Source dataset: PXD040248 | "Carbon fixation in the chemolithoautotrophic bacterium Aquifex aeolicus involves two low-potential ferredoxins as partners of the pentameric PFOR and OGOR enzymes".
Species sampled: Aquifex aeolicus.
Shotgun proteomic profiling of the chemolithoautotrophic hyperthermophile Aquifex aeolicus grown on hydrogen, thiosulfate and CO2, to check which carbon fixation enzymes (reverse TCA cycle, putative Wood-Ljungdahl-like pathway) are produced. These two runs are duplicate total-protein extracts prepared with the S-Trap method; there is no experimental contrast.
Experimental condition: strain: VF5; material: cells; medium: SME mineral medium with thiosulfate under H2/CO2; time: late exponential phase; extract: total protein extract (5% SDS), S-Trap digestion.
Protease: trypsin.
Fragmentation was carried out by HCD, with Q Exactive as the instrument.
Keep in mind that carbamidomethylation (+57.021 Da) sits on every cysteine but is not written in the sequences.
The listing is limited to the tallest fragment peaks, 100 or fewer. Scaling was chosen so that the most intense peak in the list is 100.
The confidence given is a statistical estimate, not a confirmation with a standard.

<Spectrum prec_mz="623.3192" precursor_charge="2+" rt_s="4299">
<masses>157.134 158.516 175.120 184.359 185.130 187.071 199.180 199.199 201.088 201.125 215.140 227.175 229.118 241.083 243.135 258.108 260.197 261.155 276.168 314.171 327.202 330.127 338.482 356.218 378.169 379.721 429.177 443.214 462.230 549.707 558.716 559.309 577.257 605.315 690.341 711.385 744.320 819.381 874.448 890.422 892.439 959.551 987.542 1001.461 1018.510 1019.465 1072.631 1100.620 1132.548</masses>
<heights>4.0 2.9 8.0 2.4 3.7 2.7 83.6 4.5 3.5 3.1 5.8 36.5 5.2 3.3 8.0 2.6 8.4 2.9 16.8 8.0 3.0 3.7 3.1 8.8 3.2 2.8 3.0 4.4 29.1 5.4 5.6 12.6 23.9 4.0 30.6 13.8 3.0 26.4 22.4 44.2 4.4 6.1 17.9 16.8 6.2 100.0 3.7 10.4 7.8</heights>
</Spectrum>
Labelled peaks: [(175.120, "y1"), (187.071, "internal-GE"), (199.180, "a2"), (201.088, "internal-EA"), (201.125, "internal-LD-CO"), (215.140, "internal-IE-CO"), (227.175, "b2"), (229.118, "internal-LD"), (243.135, "internal-IE"), (276.168, "y2"), (314.171, "internal-IEA"), (330.127, "internal-EAE"), (356.218, "b3"), (443.214, "internal-IEAE"), (462.230, "y4"), (577.257, "y5"), (690.341, "y6"), (819.381, "y7"), (890.422, "y8"), (1001.461, "y9-H2O"), (1019.465, "y9"), (1132.548, "y10")]
Assignment: LIEAELDGETR
P(correct): 0.99
Modified residues: none | Molecular formula: C52H88N14O21 | Precursor error: -0.8 ppm | Bonds covered: 9 of 10 | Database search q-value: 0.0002 | Protein: General stress protein CTC (ctc, O66678) | Organism: Aquifex aeolicus | Peptide ends: one end was not made by the enzyme | Order taken from the database: G8-E9